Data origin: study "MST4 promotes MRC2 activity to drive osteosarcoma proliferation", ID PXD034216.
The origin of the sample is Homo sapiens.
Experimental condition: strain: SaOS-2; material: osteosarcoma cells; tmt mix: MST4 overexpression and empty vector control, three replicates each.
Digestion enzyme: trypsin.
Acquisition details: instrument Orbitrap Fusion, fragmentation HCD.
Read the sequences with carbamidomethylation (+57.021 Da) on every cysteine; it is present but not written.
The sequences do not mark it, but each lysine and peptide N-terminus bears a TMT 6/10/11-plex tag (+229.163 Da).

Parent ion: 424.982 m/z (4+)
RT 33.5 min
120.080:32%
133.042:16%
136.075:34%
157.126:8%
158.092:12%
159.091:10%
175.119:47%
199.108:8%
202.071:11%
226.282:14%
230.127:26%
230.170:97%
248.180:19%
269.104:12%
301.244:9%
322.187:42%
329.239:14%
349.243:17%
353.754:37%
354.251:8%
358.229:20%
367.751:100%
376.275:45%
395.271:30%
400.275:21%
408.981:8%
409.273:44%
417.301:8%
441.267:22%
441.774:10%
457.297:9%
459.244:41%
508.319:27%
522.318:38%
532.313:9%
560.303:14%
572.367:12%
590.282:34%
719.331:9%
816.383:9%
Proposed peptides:
- FKM[Oxidation]PEMHFR 0.99
Molecular formula: C72[13C]8H123N17[15N]2O17S2
Monoisotopic mass: 1695.8995 Da
Bond coverage: 7 of 8
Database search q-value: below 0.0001
Species: Homo sapiens
Explained peaks: immonium F at 120.080, y_1-NH3 at 158.092, y_1 at 175.119, y_3 2+ at 230.127, intact tag at 230.170, y_2 at 322.187, a_1 at 349.243, b_2 2+ at 367.751, parent-CH4SO 4+ at 408.981, b_3 2+ at 441.267, y_3 at 459.244, y_4 at 590.282, y_5 at 719.331, y_6 at 816.383